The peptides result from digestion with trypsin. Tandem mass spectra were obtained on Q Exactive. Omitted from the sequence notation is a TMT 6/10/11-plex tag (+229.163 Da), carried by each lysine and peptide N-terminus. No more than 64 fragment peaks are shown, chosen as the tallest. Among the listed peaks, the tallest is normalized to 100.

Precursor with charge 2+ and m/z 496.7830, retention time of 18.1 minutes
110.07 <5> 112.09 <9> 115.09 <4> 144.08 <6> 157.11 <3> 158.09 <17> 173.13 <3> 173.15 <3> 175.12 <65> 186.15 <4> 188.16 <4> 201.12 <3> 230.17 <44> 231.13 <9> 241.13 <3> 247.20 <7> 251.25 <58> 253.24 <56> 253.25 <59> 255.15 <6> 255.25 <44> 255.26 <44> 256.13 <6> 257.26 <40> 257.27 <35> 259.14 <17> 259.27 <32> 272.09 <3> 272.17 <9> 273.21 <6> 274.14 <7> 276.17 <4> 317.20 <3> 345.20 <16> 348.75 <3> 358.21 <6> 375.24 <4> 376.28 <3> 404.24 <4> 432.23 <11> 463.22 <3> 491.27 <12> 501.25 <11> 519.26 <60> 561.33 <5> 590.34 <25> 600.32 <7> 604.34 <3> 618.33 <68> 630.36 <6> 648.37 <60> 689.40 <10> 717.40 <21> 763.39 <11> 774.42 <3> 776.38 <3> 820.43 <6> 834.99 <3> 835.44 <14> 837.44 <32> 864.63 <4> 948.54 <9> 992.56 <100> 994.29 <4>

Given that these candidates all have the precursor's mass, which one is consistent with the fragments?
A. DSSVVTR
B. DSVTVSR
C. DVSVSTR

Final answer: A, DSSVVTR. b and y ion matches: 10 for A, 5 for B and 6 for C.

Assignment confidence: 0.99
Identified fragments:
mz,ion
112.09,imm(R-17)
157.11,y1-18
158.09,y1-17
175.12,y1
230.17,whole tag
256.13,SSV-18 internal
259.14,y2-17
274.14,SSV internal
276.17,y2
317.20,a1
345.20,b1
358.21,y3-17
375.24,y3
404.24,a2
432.23,b2
491.27,a3
501.25,b3-18
519.26,b3
561.33,y5
590.34,a4
600.32,b4-18
618.33,b4
630.36,y6-18
648.37,y6
689.40,a5
717.40,b5
992.56,precursor